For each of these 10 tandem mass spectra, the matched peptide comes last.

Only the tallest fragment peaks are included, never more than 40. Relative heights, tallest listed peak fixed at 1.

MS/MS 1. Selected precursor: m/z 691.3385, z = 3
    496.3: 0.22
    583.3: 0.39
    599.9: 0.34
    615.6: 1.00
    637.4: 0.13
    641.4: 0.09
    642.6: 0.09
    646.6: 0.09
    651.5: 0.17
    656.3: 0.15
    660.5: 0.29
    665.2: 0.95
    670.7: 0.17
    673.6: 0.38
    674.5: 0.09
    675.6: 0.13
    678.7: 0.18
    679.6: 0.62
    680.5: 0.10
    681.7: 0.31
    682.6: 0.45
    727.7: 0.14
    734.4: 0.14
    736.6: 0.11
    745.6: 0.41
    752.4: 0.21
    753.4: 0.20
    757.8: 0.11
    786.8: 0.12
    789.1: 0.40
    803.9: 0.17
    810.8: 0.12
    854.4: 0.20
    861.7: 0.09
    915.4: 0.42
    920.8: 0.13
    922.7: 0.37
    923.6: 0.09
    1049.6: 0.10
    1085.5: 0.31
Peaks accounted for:
745.6  b14^2+
789.1  b15^2+
583.3  y5
660.5  b12^2+
496.3  y4
651.5  b12-H2O^2+
Sequences that fit:
#1 RIGVFGENESTEGLSYTGR, strong
Modified residues: none | Explained intensity: 19% | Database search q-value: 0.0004

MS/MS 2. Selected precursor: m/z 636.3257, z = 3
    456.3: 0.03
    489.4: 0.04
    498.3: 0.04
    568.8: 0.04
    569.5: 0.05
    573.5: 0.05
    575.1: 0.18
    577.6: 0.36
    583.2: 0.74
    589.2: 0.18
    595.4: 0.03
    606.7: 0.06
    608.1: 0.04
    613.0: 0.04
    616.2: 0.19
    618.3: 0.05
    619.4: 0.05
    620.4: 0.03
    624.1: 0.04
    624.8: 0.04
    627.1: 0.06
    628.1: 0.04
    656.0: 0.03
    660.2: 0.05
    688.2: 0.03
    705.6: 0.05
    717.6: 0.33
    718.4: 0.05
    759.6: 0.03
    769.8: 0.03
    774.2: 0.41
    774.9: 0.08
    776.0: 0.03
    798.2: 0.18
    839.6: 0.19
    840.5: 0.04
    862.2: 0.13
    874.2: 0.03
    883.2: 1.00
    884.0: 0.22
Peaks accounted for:
883.2  y15^2+
774.2  y13^2+
717.6  y12^2+
839.6  y14^2+
589.2  b6
489.4  y8^2+
595.4  y10^2+
456.3  b5-H2O
Sequences that fit:
#1 AASMIDEVLERVEMSVK, very strong
Modified residues: none | Explained intensity: 42% | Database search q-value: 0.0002

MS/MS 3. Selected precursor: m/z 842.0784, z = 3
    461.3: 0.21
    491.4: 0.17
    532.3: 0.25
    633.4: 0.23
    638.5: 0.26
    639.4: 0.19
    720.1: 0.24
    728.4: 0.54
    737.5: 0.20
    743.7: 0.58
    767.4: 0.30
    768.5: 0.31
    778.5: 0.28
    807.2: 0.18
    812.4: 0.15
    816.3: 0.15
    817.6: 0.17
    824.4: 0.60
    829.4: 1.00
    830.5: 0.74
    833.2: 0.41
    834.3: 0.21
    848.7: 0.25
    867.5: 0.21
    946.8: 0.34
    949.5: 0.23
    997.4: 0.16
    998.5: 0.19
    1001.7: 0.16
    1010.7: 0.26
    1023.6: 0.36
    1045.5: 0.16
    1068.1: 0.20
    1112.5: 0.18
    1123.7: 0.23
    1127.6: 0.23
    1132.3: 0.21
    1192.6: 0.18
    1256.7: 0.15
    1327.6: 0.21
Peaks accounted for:
829.4  b7
1023.6  b9
946.8  b16^2+
1010.7  y18^2+
848.7  y15^2+
532.3  y5
633.4  y6
1123.7  y20^2+
949.5  y9
1132.3  b20^2+
461.3  y4
1068.1  b19^2+
1112.5  y10
997.4  b17^2+
1001.7  y18-H2O^2+
812.4  b7-NH3
816.3  y8-H2O
Sequences that fit:
#1 FMPEPNLPPLYLYDNSTAAQSR, very strong
Modified residues: none | Explained intensity: 41% | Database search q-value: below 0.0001

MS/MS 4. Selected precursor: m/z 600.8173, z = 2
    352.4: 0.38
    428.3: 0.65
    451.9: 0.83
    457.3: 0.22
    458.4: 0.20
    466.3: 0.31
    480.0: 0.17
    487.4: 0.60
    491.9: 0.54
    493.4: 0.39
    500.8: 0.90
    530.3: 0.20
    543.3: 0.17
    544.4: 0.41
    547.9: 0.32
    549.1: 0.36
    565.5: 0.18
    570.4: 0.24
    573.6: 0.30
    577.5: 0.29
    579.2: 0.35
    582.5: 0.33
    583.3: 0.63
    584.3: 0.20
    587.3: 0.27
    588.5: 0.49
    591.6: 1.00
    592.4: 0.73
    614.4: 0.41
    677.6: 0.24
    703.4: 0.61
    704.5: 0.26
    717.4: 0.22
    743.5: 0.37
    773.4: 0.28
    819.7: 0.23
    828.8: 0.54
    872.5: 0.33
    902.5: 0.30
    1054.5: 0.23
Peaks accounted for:
591.6  p-H2O^2+
500.8  y8^2+
428.3  y4
544.4  y9^2+
614.4  y5
743.5  y6
872.5  y7
773.4  b6
587.3  b5
570.4  b5-NH3
1054.5  b9
Sequences that fit:
#1 ISQEEWPALK, very strong
Modified residues: none | Explained intensity: 33% | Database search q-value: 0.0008

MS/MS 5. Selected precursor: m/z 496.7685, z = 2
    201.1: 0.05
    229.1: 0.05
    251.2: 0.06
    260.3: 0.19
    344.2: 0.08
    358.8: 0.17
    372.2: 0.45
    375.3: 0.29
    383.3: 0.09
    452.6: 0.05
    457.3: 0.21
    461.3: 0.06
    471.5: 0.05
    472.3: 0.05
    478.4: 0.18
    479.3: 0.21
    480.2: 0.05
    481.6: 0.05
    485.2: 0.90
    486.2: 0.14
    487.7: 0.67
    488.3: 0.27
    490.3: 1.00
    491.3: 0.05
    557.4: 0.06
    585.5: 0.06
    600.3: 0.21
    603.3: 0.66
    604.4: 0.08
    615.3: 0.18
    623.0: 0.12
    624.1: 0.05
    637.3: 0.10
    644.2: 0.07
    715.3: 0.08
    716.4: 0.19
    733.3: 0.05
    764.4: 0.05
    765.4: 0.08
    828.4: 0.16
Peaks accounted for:
490.3  y4
485.2  b4-H2O
487.7  p-H2O^2+
603.3  y5
372.2  b3-H2O
375.3  y3
600.3  b5-H2O
716.4  y6
260.3  y2
358.8  y6^2+
828.4  b7-H2O
486.2  b4-H2O isotope
604.4  y5 isotope
715.3  b6-H2O
733.3  b6
491.3  y4 isotope
Sequences that fit:
#1 EFLLDDIK, very strong
Modified residues: none | Explained intensity: 70% | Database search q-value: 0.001 | Protein match: Myosin heavy chain, non-muscle (CGI_10008717, K1QXX7) | Residues: 69-76

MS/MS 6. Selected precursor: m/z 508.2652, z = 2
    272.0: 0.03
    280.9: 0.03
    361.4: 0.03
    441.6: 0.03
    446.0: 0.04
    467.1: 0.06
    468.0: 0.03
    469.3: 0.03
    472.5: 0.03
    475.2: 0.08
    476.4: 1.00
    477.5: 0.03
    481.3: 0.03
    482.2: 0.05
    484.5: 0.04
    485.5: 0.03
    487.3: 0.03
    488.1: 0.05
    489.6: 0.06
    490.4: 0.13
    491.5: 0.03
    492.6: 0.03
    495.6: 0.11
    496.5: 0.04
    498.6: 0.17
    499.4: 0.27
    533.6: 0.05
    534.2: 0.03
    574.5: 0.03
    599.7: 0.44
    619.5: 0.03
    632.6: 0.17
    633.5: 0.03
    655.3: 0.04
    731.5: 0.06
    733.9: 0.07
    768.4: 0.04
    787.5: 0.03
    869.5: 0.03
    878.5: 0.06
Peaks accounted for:
499.4  p-H2O^2+
490.4  y4
878.5  y7
731.5  y6
655.3  b5
768.4  b6
491.5  y4 isotope
361.4  y3
869.5  b7
Sequences that fit:
#1 HM[Oxidation]QIELTK, strong
Modified residues: oxidation on M2 | Explained intensity: 19% | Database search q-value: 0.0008

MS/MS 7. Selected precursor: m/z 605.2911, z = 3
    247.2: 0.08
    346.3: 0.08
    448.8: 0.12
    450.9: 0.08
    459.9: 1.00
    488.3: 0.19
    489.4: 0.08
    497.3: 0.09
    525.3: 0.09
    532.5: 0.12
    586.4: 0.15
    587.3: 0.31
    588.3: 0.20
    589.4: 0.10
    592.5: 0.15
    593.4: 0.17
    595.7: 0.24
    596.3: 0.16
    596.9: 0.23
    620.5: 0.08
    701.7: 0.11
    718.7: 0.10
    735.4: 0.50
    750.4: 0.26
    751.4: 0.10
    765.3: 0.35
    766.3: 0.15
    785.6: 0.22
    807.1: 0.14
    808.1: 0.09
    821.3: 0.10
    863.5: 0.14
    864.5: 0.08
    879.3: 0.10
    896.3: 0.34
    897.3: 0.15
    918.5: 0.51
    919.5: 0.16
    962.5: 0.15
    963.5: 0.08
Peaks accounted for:
459.9  y8^2+
918.5  y8
765.3  b6
896.3  b7
750.4  y6
785.6  y13^2+
488.3  y4
919.5  y8 isotope
766.3  b6 isotope
897.3  b7 isotope
448.8  b7^2+
751.4  y6 isotope
821.3  y7
879.3  b7-NH3
497.3  b8^2+
525.3  y9^2+
450.9  y8-H2O^2+
489.4  y4 isotope
Sequences that fit:
#1 IMYDQNMPAFDSILR, strong
Modified residues: none | Explained intensity: 54% | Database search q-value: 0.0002 | Protein match: MACPF domain-containing protein (CGI_10008794, K1RGB4) | Residues: 714-728

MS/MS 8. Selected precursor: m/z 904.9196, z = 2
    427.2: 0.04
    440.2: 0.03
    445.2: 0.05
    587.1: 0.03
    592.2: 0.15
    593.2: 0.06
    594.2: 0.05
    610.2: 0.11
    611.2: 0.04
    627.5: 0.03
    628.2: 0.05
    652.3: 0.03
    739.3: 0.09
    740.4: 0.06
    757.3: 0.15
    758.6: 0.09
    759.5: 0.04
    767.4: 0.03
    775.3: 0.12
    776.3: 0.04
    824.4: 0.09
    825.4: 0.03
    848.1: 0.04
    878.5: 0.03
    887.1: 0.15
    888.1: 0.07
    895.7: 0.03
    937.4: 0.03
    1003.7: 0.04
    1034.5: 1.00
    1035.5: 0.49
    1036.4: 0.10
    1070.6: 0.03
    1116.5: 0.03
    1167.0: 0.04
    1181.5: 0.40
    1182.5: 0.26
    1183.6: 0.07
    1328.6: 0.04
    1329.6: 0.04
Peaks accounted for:
1034.5  y10
1035.5  y10 isotope
1181.5  y11
1182.5  y11 isotope
757.3  b6-H2O
775.3  b6
610.2  b5-H2O
824.4  y8
628.2  b5
776.3  b6 isotope
1329.6  y12 isotope
1328.6  y12
825.4  y8 isotope
652.3  y6
767.4  y7
937.4  y9
Sequences that fit:
#1 EYSTFFPLGDASEFAK, very strong
Modified residues: none | Explained intensity: 68% | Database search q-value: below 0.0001

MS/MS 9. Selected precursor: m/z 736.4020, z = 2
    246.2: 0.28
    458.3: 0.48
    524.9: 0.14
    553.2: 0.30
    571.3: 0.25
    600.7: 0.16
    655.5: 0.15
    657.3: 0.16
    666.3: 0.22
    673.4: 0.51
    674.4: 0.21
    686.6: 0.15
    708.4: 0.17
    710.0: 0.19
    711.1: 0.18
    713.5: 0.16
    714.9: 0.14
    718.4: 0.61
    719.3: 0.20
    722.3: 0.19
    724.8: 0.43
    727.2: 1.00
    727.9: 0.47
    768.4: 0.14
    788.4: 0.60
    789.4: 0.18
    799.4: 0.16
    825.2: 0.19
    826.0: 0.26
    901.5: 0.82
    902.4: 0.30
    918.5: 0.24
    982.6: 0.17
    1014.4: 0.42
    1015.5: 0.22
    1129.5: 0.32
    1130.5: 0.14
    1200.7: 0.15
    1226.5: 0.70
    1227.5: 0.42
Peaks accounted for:
727.2  p-H2O^2+
901.5  y8
1226.5  b12
788.4  y7
673.4  y6
458.3  y4
1227.5  b12 isotope
1014.4  y9 or b10
1129.5  y10
902.4  y8 isotope
553.2  b6-H2O
246.2  y2
571.3  b6
666.3  b7-H2O
674.4  y6 isotope
789.4  y7 isotope
600.7  y11^2+
657.3  y12^2+
799.4  b8
1200.7  y11
1130.5  y10 isotope
Sequences that fit:
#1 GTIADIIDSKPDVK, very strong
Modified residues: none | Explained intensity: 64% | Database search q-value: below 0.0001

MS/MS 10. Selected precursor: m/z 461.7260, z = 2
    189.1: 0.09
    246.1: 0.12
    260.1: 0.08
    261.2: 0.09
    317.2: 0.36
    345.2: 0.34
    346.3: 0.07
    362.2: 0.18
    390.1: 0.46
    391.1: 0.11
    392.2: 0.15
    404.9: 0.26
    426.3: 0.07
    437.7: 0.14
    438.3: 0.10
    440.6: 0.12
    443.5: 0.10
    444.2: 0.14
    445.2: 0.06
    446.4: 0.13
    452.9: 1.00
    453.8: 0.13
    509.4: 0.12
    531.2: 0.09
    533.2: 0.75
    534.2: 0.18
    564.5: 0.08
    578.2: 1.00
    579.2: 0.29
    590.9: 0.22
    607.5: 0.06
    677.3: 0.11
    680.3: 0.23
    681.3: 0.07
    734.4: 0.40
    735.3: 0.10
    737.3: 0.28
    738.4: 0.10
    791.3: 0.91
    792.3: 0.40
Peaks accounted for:
452.9  p-H2O^2+
578.2  y5
791.3  y8
792.3  y8 isotope
734.4  y7
345.2  b4
579.2  y5 isotope
392.2  y4
246.1  b3
677.3  y6
735.3  y7 isotope
531.2  b5
189.1  b2
Sequences that fit:
#1 MGGVWTSGK, very strong
Modified residues: none | Explained intensity: 52% | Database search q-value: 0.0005 | Protein match: Natterin-4 (CGI_10014616, K1P329) | Residues: 35-43

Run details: The sample is from Magallana gigas. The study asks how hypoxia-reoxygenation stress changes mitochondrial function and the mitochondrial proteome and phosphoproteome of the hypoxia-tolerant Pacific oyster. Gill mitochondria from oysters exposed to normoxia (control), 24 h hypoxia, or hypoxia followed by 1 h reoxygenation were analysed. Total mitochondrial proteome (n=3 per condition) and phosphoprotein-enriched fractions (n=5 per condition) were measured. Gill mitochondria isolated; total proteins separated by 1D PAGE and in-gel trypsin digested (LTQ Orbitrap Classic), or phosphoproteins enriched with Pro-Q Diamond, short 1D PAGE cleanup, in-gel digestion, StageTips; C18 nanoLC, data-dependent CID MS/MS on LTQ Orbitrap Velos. Experimental condition: material: gill mitochondria; extract: phosphoprotein-enriched mitochondrial proteins. For digestion, trypsin was used. Fragments were measured at unit resolution, so match them within 0.5 m/z.